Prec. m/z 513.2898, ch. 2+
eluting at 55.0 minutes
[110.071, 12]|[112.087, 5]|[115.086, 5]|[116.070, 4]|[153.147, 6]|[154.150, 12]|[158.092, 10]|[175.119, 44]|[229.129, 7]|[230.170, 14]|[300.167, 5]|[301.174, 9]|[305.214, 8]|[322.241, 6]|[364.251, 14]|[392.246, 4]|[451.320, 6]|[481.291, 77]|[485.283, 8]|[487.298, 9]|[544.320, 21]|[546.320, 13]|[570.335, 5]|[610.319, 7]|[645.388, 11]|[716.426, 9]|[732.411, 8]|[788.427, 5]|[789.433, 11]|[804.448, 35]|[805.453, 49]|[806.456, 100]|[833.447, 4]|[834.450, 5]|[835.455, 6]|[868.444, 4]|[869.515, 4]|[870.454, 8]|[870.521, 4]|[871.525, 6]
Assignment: [TMTpro]-SM[Oxidation]AVAAR
ID confidence: 99%
Modified residues: a TMTpro tag on the N-terminus and oxidation on M2
Elemental formula: C36[13C]7H77N11[15N]2O13S
Theoretical neutral mass: 1024.5660 Da
Share of listed intensity explained: 40%
Residues whose order the peaks leave open: V4-A6
Fragment assignments:
  112.087 R-NH3 immonium
  158.092 y1-NH3
  175.119 y1
  229.129 y2-NH3
  300.167 y3-NH3
  305.214 whole tag
  364.251 a1
  392.246 b1
  481.291 p-CH4SO++
  487.298 y5
  546.320 b3-CH4SO
  570.335 y6-CH4SO
  610.319 b3
  645.388 b4-CH4SO
  716.426 b5-CH4SO
  833.447 b6-H2O

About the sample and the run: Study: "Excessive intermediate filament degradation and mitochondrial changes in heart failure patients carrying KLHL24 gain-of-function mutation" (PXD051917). The sample is from Homo sapiens. The peptides come from proteins digested with trypsin. Fragmentation by HCD; spectra measured on Orbitrap Exploris 480.